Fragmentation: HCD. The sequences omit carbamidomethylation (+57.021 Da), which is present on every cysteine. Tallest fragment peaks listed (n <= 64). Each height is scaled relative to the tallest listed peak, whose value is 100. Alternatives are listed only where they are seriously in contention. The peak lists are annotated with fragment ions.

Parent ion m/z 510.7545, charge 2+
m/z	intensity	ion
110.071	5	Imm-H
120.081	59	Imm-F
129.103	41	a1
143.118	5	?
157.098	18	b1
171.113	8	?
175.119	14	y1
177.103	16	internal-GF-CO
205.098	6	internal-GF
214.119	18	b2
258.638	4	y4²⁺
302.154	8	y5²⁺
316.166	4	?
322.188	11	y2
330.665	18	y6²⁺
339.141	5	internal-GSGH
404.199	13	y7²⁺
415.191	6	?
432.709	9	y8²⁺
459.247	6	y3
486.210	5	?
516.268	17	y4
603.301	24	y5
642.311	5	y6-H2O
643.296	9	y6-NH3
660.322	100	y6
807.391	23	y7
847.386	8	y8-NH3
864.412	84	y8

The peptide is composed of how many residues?
Length: 9 residues.

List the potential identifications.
{"(+43.01)-LGFGSGHFR": "99%"}